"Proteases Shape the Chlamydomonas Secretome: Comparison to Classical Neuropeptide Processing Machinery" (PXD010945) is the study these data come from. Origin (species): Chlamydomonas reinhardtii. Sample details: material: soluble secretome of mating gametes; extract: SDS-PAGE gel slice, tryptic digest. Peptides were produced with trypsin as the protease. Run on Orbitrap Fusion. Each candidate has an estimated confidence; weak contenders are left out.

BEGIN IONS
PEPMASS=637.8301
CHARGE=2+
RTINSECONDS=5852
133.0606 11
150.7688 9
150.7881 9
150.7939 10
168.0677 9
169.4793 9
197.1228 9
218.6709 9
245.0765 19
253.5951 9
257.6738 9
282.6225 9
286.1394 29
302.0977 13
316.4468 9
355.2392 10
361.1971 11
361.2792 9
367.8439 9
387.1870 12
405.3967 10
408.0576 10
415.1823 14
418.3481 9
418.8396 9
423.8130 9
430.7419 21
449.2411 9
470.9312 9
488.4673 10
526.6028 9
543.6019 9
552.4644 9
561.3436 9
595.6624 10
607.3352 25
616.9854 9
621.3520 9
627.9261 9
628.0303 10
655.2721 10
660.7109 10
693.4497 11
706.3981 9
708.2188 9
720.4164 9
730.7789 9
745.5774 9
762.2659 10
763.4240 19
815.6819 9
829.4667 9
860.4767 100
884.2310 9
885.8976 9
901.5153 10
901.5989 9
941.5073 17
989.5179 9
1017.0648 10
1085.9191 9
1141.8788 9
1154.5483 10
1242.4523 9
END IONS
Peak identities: y2+ +WR 361.1971 | y4+ +FV 607.3352 | y5+ +V 706.3981 | y6+ +G 763.4240 | y7+ +P 860.4767 | y7++ 430.7419 | y8+ +E 989.5179 | b3+ +LGD 286.1394 | b4+ +E 415.1823 | a4+ 387.1870 | GDE internal 302.0977
ID: LGDEPGVFVWR (confident)
Formula: C60H87N15O16 | Theoretical neutral mass: 1273.6455 Da | Matched intensity: 34% | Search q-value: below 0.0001 | Organism: Chlamydomonas reinhardtii | Neutral mass: 1273.646 Da | Residues the ladder does not order: L1-D3, F8-V9, W10-R11